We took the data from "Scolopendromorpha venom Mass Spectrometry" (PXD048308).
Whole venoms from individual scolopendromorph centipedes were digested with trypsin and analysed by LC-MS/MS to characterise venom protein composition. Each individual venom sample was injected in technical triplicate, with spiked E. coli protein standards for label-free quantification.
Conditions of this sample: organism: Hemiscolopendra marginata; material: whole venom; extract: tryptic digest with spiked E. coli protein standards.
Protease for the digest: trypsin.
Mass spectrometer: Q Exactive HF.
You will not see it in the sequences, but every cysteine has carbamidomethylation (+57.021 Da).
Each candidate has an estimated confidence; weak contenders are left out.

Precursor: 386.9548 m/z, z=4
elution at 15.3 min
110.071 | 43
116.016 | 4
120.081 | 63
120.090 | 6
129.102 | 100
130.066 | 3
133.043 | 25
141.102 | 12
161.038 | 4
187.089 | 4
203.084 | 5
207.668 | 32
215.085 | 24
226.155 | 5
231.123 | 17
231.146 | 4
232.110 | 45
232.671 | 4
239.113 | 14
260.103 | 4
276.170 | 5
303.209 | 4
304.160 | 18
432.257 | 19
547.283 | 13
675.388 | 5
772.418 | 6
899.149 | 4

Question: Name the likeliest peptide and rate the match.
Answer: CVFKHTPKDERK [99%]

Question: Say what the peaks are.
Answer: 303.209: y2, 432.257: y3, 547.283: y4, 675.388: y5, 772.418: y6, 260.103: b2, 129.102: y1-H2O, 133.043: a1, 232.110: a2, 226.155: PK internal, 239.113: HT internal, 276.170: FK internal, 110.071: immonium H, 120.081: immonium F

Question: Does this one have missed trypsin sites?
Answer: The enzyme failed to cut after K4, K8 and R11, giving a count of 3.